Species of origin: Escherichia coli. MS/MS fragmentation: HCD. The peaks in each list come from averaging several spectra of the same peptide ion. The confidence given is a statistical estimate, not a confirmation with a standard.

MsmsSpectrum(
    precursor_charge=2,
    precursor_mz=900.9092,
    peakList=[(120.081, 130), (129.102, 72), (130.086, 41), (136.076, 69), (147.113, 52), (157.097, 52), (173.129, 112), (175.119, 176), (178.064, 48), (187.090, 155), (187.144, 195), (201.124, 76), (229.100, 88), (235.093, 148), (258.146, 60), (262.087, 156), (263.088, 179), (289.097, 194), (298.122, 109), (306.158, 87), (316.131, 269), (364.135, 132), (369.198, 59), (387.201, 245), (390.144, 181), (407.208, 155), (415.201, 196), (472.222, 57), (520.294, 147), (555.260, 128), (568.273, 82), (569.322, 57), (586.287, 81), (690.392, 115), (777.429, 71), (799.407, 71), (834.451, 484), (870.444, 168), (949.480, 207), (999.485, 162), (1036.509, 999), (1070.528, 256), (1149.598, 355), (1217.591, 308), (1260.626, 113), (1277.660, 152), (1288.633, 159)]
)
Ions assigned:
175.119: y1
306.158: y2
407.208: y3
520.294: y4
690.392: y6
777.429: y7
834.451: y8
949.480: y9
1036.509: y10
1149.598: y11
1277.660: y12
263.088: b2
364.135: b3
1260.626: y12-17
235.093: a2
173.129: int(IS-28)
201.124: int(IS)
258.146: int(SGI)
262.087: int(TC[Carbamidomethyl])
289.097: int(C[Carbamidomethyl]Q)
390.144: int(TC[Carbamidomethyl]Q)
Plausible peptides:
1) MMTC[Carbamidomethyl]QISDGSGILTMR	high
Modified residues: carbamidomethylation on C4 | Elemental formula: C71H125N21O25S4 | Calculated mass: 1799.8038 Da | From protein: ATP-dependent DNA helicase RecG (recG, P24230) | Order not shown by the fragments: G11-I12